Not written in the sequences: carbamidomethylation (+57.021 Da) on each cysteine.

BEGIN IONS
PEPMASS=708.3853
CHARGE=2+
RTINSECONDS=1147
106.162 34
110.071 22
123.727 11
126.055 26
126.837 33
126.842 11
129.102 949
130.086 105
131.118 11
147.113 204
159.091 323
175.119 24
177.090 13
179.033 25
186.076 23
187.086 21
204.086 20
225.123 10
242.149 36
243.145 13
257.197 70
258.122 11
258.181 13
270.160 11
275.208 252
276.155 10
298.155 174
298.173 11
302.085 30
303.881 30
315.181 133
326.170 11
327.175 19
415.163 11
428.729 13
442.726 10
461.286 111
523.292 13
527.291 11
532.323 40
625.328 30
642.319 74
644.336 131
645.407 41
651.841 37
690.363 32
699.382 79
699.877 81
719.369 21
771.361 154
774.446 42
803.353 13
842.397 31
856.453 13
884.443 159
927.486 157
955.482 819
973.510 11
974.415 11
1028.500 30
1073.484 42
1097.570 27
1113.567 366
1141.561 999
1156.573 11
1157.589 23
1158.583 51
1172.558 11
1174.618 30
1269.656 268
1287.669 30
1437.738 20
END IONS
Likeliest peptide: IQERDELAWKK (confidence 99%)
PTMs: none | Theoretical neutral mass: 1414.7569 Da | Precursor mass error: -0.6 ppm | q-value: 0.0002 | Source protein: Alpha-2-macroglobulin receptor-associated protein (LRPAP1, P30533) | Taxon: Homo sapiens | Measured neutral mass: 1414.756 Da | Order taken from the database: none
Marked peaks:
ion	m/z
y1 +K	147.113
y2 +K	275.208
y3 +W	461.286
y4 +A	532.323
y5 +L	645.407
y6 +E	774.446
y8++ +RD	523.292
y9 +E	1174.618
y10++ +Q	651.841
b2 +IQ	242.149
b4 +ER	527.291
b5 +D	642.319
b6 +E	771.361
b7 +L	884.443
b7++	442.726
b8 +A	955.482
b9 +W	1141.561
b10 +K	1269.656
y1-H2O	129.102
y1-NH3	130.086
y2-H2O	257.197
y2-NH3	258.181
y9-NH3	1157.589
b2-NH3	225.123
a7	856.453
a8	927.486
a9	1113.567
prec-H2O++	699.382
prec-NH3++	699.877
int AW	258.122
int WK	315.181
immonium W	159.091

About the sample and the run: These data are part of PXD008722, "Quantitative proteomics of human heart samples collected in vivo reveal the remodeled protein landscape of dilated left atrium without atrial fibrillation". Sampled organism(s): Homo sapiens. Experimental condition: material: right atrium biopsy; clinical group: mitral valve regurgitation; fraction: 1. Proteolysis: trypsin. Fragment spectra were generated by HCD and measured on Q Exactive.